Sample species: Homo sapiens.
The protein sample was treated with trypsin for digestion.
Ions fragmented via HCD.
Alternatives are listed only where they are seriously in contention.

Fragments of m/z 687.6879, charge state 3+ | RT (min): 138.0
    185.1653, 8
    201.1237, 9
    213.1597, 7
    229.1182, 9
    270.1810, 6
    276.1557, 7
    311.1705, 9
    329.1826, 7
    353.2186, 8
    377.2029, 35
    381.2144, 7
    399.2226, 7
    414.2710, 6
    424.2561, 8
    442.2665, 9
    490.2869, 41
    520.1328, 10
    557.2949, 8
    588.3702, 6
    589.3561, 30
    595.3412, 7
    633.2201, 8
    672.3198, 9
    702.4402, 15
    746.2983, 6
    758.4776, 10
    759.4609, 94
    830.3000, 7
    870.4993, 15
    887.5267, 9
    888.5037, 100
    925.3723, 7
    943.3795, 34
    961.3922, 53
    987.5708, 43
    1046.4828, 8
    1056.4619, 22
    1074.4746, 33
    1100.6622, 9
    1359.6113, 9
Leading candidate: LGGTIDDC(+57.02)ELVEGLVLTQ(+0.98)K
Confidence in the match: confident, 99%
Modified residues: carbamidomethylation on C8 and deamidation on Q18 | Error: +3.5 ppm | Source protein: T-complex protein 1 subunit delta (CCT4, P50991) | Precursor neutral mass: 2060.042 Da | Residues whose order the peaks leave open: L1-T4, C8-E9, Q18-K19
Ions assigned: {"185.1653": "internal LV-28", "201.1237": "internal ID-28", "213.1597": "internal LV", "229.1182": "internal ID", "270.1810": "internal GLV", "276.1557": "y2", "311.1705": "b4-18", "329.1826": "b4", "377.2029": "y3", "399.2226": "internal LVEG", "414.2710": "a5", "424.2561": "b5-18", "442.2665": "b5", "490.2869": "y4", "520.1328": "internal DDC(+57.02)E", "557.2949": "b6", "589.3561": "y5", "672.3198": "b7", "702.4402": "y6", "759.4609": "y7", "870.4993": "y8-18", "888.5037": "y8", "943.3795": "b9-18", "961.3922": "b9", "987.5708": "y9", "1046.4828": "a10", "1056.4619": "b10-18", "1074.4746": "b10", "1100.6622": "y10", "1359.6113": "b13"}